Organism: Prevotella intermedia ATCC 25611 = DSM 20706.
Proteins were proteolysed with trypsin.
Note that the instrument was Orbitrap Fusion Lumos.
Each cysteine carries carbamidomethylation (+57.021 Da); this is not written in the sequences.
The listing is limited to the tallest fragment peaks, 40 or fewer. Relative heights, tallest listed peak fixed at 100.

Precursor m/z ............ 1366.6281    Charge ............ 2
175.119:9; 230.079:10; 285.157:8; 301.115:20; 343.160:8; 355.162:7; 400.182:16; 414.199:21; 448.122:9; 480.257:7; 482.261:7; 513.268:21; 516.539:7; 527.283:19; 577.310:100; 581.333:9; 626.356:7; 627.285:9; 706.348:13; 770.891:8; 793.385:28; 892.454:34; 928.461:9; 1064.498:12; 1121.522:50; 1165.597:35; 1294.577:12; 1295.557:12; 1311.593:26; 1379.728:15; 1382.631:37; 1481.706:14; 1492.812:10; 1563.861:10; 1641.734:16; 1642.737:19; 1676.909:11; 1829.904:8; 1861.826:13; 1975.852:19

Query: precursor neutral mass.
Mass (neutral) 2731.242 Da, computed as (m/z − 1.00728) × 2.

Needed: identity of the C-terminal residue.
Arginine, R.

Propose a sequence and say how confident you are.
* IIDNAVMNGYCVAW(+3.99)GGDVSEPGFTR (confidence 90%)

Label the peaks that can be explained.
175.119	y1
480.257	y4
577.310	y5
706.348	y6
793.385	y7
892.454	y8
1064.498	y10
1121.522	y11
1311.593	y12
1382.631	y13
1481.706	y14
1641.734	y15
1861.826	y17
1975.852	y18
527.283	b5
626.356	b6
928.461	b9
1294.577	y12-NH3
230.079	int. DN
285.157	int. NAV
301.115	int. DNA
343.160	int. IDN
400.182	int. DNAV
414.199	int. IDNA
1642.737	y15 iso1

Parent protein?
Aminopeptidase (CTM62_00280, A0A2D3L420), residues 248 to 272; the same sequence is also encoded elsewhere (other genes: 5).

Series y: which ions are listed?
y1, y4, y5, y6, y7, y8, y10, y11, y12, y13, y14, y15, y17 and y18.